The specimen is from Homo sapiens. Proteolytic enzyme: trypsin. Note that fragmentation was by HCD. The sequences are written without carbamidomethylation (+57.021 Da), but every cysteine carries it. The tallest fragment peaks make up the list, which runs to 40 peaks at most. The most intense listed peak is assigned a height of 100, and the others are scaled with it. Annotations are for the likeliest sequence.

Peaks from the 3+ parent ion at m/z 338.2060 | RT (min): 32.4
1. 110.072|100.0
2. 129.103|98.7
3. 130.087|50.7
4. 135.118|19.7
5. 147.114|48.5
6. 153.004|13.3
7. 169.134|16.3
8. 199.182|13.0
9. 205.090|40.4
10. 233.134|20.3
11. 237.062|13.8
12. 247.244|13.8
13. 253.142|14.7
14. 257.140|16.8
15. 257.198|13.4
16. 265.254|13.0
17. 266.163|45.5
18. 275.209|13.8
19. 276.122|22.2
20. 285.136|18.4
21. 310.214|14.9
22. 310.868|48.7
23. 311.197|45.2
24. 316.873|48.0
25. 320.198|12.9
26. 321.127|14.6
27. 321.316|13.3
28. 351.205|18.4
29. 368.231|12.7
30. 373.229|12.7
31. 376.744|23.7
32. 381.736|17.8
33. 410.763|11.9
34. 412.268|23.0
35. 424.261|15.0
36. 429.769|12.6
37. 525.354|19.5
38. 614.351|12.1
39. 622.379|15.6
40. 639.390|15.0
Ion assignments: 110.072 -> imm. H, 129.103 -> y1-H2O, 130.087 -> y1-NH3, 147.114 -> y1, 233.134 -> a2, 257.198 -> y2-H2O, 275.209 -> y2, 310.214 -> b3-CH4SO, 316.873 -> precursor-CH4SO^3, 320.198 -> y5^2, 368.231 -> y6-NH3^2, 376.744 -> y6^2, 412.268 -> y3, 525.354 -> y4, 622.379 -> y5-NH3, 639.390 -> y5
Candidates:
- M(ox)LLNLHKK (confident)
Molecular formula: C45H81N13O11S
Calculated mass: 1011.5899 Da
Precursor error: +6.2 ppm
Share of listed intensity explained: 52%
Cleavages seen: 6 of 7
Species: Homo sapiens
Observed mass: 1011.596 Da
Stretches of unproven order: M1-L2